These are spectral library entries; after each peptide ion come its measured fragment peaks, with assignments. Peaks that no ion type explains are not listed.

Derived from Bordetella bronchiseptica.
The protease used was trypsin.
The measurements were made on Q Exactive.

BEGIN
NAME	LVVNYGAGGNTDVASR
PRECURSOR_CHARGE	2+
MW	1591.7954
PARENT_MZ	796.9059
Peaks
1) 112.087:4 Imm-R-NH3
2) 136.076:20 Imm-Y
3) 158.093:5 y1-NH3
4) 171.113:4 internal VA
5) 175.119:24 y1
6) 185.165:86 a2
7) 186.124:9 internal VN-CO
8) 213.160:88 b2
9) 214.119:30 internal VN
10) 221.092:5 internal YG
11) 250.119:19 internal NY-CO
12) 262.151:7 y2
13) 278.113:14 internal NY
14) 292.132:4 internal YGA
15) 312.229:11 b3
16) 313.187:7 internal VVN
17) 333.189:16 y3
18) 335.134:7 internal NYG
19) 377.185:10 internal VNY
20) 406.174:5 internal NYGA
21) 426.271:7 b4
22) 432.257:31 y4
23) 530.254:4 y5-NH3
24) 547.285:7 y5
25) 589.336:7 b5
26) 648.331:6 y6
27) 819.400:15 y8
28) 876.418:60 y9
29) 947.454:26 y10
30) 986.459:3 y11-H2O
31) 987.455:5 y11-NH3
32) 1004.475:100 y11
33) 1167.541:33 y12
34) 1264.558:6 y13-NH3
35) 1281.581:28 y13
36) 1363.630:5 y14-NH3
37) 1380.645:15 y14
END
Posterior probability: 0.99

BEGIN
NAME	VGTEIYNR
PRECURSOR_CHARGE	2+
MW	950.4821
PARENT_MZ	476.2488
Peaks
1) 102.056:25 Imm-E
2) 112.088:17 Imm-R-NH3
3) 129.103:100 a2
4) 136.076:48 Imm-Y
5) 157.097:21 b2
6) 158.093:24 y1-NH3
7) 175.119:80 y1
8) 240.135:11 b3-H2O
9) 272.136:31 y2-NH3
10) 289.162:29 y2
11) 417.710:13 y7-H2O++
12) 435.199:9 y3-NH3
13) 452.226:54 y3
14) 565.310:58 y4
15) 676.339:11 y5-H2O
16) 694.348:33 y5
17) 795.400:16 y6
18) 834.408:16 y7-H2O
19) 852.424:56 y7
END
Posterior probability: 0.99

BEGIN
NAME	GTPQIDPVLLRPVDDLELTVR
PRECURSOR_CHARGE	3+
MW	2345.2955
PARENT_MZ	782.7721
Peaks
1) 101.071:9 Imm-Q
2) 131.082:9 a2
3) 159.077:9 b2
4) 175.119:19 y1
5) 238.119:8 b3-H2O
6) 257.161:3 y2-NH3
7) 310.213:4 internal PVL
8) 312.156:3 internal DPV
9) 339.202:13 internal PQI
10) 357.177:3 internal QID
11) 366.178:3 b4-H2O
12) 454.230:20 internal PQID
13) 479.263:4 b5-H2O
14) 488.320:9 y4
15) 594.288:3 b6-H2O
16) 713.412:3 y12++
17) 730.087:3 y19+++
18) 769.949:4 y13++
19) 845.473:13 y7
20) 859.502:3 y15-NH3++
21) 868.010:100 y15++
22) 925.523:22 y16++
23) 926.024:31 y16++ isotope
24) 982.067:26 y17++
25) 982.567:34 y17++ isotope
26) 1037.583:9 y18-NH3++
27) 1046.099:9 y18++
28) 1046.597:16 y18++ isotope
29) 1094.623:5 y19++
30) 1095.124:9 y19++ isotope
31) 1156.622:12 y10
END
Posterior probability: 0.99

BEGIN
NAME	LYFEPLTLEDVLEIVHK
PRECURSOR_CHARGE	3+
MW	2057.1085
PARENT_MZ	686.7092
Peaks
1) 102.055:5 Imm-E
2) 110.072:22 Imm-H
3) 120.081:38 Imm-F
4) 129.102:5 y1-H2O
5) 136.076:100 Imm-Y
6) 183.149:31 internal PL-CO
7) 187.144:7 internal LT-CO
8) 211.144:15 internal PL
9) 215.139:11 internal LT
10) 237.133:5 internal VH
11) 243.134:10 internal LE
12) 249.123:10 internal FE-CO
13) 249.159:56 a2
14) 266.161:11 y2-H2O
15) 277.119:17 internal FE
16) 277.155:26 b2
17) 283.144:10 internal YF-CO
18) 284.172:27 y2
19) 294.180:14 internal PLT-H2O
20) 311.137:5 internal YF
21) 312.192:12 internal PLT
22) 350.219:5 internal IVH
23) 383.241:10 y3
24) 424.222:4 b3
25) 496.326:8 y4
26) 625.371:6 y5
27) 738.450:9 y6
28) 753.429:4 y13++
29) 753.927:5 y13++ isotope
30) 952.545:8 y8
31) 1081.591:5 y9
32) 1082.603:5 y9 isotope
33) 1194.668:6 y10
34) 1295.721:5 y11
35) 1296.734:7 y11 isotope
END
Posterior probability: 0.99

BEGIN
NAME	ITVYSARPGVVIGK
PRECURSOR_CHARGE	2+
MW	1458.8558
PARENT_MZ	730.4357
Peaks
1) 129.103:54 y1-H2O
2) 130.086:20 y1-NH3
3) 136.076:100 Imm-Y
4) 147.113:26 y1
5) 155.082:7 internal PG
6) 173.128:13 internal TV-CO
7) 185.165:9 internal VI-CO
8) 186.124:20 y2-H2O
9) 187.108:9 y2-NH3
10) 187.144:27 a2
11) 197.129:42 b2-H2O
12) 201.124:12 internal TV
13) 204.135:70 y2
14) 213.159:5 internal VI
15) 215.139:38 b2
16) 296.197:27 b3-H2O
17) 317.219:23 y3
18) 353.218:8 internal PGVV
19) 416.289:6 y4
20) 669.426:8 y7
21) 791.443:6 b7
22) 896.567:6 y9
23) 983.604:22 y10
24) 1044.584:11 b10
25) 1115.666:16 a11
26) 1143.647:23 b11
27) 1146.666:38 y11
28) 1228.742:17 a12
29) 1245.726:20 y12
30) 1256.745:10 b12
31) 1346.771:10 y13
END
Posterior probability: 0.99

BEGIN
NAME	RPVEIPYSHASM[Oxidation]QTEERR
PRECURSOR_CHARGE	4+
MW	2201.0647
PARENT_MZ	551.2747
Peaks
1) 101.072:12 Imm-Q
2) 102.056:16 Imm-E
3) 110.072:100 Imm-H
4) 112.087:15 Imm-R-NH3
5) 131.082:15 internal AS-CO
6) 136.076:23 Imm-Y
7) 141.066:12 internal AS-H2O
8) 157.109:10 y1-H2O
9) 158.092:7 y1-NH3
10) 159.077:12 internal AS
11) 166.114:8 y2++
12) 169.134:7 internal PV-CO
13) 175.119:53 y1
14) 197.103:7 internal SH-CO
15) 197.128:8 internal PV
16) 209.104:13 internal HA
17) 225.099:20 internal SH
18) 230.635:7 y3++
19) 233.129:19 b4-NH3++
20) 261.124:6 internal PY
21) 331.221:10 y2
22) 353.230:13 b3
23) 454.278:13 a4
24) 482.273:100 b4
25) 530.264:25 y9-CH4SO++
26) 562.260:7 y9++
27) 567.362:26 a5
28) 595.358:90 b5
29) 598.792:15 y10-CH4SO++
30) 630.792:8 y10++
31) 642.311:17 y11-CH4SO++
32) 674.307:9 y11++
33) 827.477:11 a7
34) 855.469:12 b7
35) 914.507:7 a8
36) 924.494:7 b8-H2O
37) 942.505:17 b8
END
Posterior probability: 0.99